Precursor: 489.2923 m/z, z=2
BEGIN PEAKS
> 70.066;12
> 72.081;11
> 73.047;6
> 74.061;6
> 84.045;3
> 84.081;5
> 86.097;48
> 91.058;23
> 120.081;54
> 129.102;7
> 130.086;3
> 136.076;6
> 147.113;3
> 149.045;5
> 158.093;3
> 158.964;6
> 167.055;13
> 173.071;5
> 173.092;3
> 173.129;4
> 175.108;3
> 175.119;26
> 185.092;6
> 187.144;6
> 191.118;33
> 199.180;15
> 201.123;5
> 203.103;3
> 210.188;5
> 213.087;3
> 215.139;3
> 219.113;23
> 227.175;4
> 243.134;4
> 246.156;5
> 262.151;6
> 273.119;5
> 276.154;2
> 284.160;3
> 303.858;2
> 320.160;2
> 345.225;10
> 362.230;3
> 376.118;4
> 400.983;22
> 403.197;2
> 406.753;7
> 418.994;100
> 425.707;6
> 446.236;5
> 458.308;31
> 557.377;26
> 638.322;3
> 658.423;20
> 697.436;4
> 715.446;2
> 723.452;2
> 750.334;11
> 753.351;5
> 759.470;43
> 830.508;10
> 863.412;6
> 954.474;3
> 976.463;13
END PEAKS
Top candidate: FATTVLVAR [very high]
Formula: C45H76N12O12 | Calculated mass: 976.5706 Da | Bond coverage: 8 of 8 | Taxon: Candidatus Nitrosocaldus | Observed mass: 976.570 Da
Ion assignments: imm V (72.081) | imm T (74.061) | imm L/I (86.097) | imm F (120.081) | y1-17 (158.093) | internal AT (173.092) | internal TV-28 (173.129) | internal TT-28 (175.108) | y1 (175.119) | internal TT-18 (185.092) | a2 (191.118) | internal TV (201.123) | internal TT (203.103) | b2 (219.113) | y2 (246.156) | b3 (320.160) | y3 (345.225) | b4-18 (403.197) | y8-18^2+ (406.753) | y4 (458.308) | y5 (557.377) | y6 (658.423) | y7 (759.470) | y8 (830.508)

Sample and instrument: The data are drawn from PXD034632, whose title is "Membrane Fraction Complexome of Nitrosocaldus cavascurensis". The sample under study is from Candidatus Nitrosocaldus cavascurensis. Sample details: material: cell membrane fraction; medium: freshwater medium with 1 mM ammonium chloride and 1 mM pyruvate; setting: bioreactor batch culture at 68 °C, pH 7.0; extract: n-dodecyl-beta-D-maltoside solubilized membrane proteins, blue-native PAGE gel bands. Protease: trypsin. Instrument used: Q Exactive HF. Fragment m/z values are singly charged equivalents where a charge could be assigned, and as recorded otherwise.